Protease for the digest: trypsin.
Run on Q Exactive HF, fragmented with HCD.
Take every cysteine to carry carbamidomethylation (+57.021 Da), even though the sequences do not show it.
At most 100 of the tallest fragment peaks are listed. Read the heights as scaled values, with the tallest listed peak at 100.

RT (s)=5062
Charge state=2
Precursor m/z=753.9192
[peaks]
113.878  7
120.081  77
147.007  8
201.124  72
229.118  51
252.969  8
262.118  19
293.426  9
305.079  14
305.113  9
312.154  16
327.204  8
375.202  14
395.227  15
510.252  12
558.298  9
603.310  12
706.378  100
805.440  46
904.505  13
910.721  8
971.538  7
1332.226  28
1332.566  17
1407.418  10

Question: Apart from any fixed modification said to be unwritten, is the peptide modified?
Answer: None.

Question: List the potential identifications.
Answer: DLFNLVVPVDFTK, secure

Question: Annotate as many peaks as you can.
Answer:
imm. F 120.081
a2 201.124
b2 229.118
int(FN) 262.118
int(PVD) 312.154
int(LFN) 375.202
y3 395.227
y4 510.252
b5 603.310
y6 706.378
y7 805.440
y8 904.505

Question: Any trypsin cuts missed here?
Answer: No missed sites.

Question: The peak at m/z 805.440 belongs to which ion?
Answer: The m/z 805.440 peak is y7, meaning the last 7 residues (VPVDFTK), charge 1+.

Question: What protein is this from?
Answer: UDP-glucose:glycoprotein glucosyltransferase (SMACR_03536, A0A8S9A3Y6), residues 465 to 477.